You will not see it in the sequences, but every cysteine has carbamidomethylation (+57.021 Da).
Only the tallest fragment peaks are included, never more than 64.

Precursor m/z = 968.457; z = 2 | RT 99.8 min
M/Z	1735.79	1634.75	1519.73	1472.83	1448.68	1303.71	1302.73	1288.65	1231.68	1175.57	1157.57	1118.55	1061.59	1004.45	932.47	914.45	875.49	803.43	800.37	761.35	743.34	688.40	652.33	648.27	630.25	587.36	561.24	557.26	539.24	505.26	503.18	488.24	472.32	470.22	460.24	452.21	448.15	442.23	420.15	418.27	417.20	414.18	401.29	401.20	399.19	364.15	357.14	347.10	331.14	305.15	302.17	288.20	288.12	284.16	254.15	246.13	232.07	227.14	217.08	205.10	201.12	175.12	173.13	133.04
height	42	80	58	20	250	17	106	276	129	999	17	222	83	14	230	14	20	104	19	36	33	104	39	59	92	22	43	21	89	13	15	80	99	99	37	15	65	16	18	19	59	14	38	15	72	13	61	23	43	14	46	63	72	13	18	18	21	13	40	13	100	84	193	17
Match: SITDACIGWEDTDALLR (confidence 0.99)
Formula: C82H130N22O30S
Monoisotopic mass: 1934.9044 Da
Source protein: Phospho-2-dehydro-3-deoxyheptonate aldolase, Phe-sensitive (aroG, P0AB92)
Location: 323-339
Species: Escherichia coli
Marked peaks:
y_1: 175.12
y_2: 288.20
y_3: 401.29
y_4: 472.32
y_5: 587.36
y_6: 688.40
y_7: 803.43
y_8: 932.47
y_9: 1118.55
y_10: 1175.57
y_11: 1288.65
y_12: 1448.68
y_13: 1519.73
y_14: 1634.75
y_15: 1735.79
b_2: 201.12
b_3: 302.17
b_4: 417.20
b_5: 488.24
b_6: 648.27
b_7: 761.35
b_9: 1004.45
y_8-H2O: 914.45
y_10-H2O: 1157.57
b_3-H2O: 284.16
b_4-H2O: 399.19
b_5-H2O: 470.22
b_6-H2O: 630.25
b_7-H2O: 743.34
b_8-H2O: 800.37
a_2: 173.13
a_5: 460.24
internal TD: 217.08
internal AC: 232.07
internal TDA: 288.12
internal CIG: 331.14
internal DAC: 347.10
internal ITDA: 401.20
internal TDAC: 448.15
immonium C(cam): 133.04

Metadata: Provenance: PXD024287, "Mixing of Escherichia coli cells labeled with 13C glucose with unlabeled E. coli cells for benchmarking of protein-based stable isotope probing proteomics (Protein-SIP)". The biological material was derived from Escherichia coli. Recorded for this sample: strain: K-12; material: cell pellet; medium: M9 minimal medium with glucose. Proteolysis: trypsin. Acquisition details: instrument Q Exactive Plus, fragmentation HCD.